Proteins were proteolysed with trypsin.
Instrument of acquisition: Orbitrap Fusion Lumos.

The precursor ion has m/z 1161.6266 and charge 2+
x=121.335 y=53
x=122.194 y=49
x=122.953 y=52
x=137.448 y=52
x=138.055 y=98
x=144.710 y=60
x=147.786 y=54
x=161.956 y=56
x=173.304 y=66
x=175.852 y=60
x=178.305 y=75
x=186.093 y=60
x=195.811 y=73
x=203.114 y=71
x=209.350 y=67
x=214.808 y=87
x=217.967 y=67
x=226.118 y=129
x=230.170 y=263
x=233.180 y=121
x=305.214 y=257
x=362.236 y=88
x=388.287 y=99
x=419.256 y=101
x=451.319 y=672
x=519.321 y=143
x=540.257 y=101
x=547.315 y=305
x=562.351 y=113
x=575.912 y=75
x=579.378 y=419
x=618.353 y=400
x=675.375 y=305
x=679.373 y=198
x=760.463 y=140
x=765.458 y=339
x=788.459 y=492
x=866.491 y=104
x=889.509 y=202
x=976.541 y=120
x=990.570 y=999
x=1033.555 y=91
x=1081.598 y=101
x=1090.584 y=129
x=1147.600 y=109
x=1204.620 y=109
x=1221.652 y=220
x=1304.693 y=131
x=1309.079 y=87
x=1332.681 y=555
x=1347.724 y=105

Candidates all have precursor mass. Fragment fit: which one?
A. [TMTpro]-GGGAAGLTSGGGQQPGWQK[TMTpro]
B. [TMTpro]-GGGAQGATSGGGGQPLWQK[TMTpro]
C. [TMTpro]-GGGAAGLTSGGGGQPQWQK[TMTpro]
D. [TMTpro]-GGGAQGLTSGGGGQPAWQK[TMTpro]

C.

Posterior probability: 99%
Fragment assignments:
| m/z | ion |
|---|---|
| 451.319 | y1 |
| 579.378 | y2 |
| 765.458 | y3 |
| 990.570 | y5 |
| 362.236 | b1 |
| 419.256 | b2 |
| 547.315 | b4 |
| 618.353 | b5 |
| 675.375 | b6 |
| 788.459 | b7 |
| 889.509 | b8 |
| 976.541 | b9 |
| 1033.555 | b10 |
| 1090.584 | b11 |
| 1147.600 | b12 |
| 1204.620 | b13 |
| 1332.681 | b14 |
| 562.351 | y2-NH3 |
| 519.321 | a4 |
| 760.463 | a7 |
| 1304.693 | a14 |
| 226.118 | internal QP |
| 540.257 | internal QPQW |
| 305.214 | cleaved tag |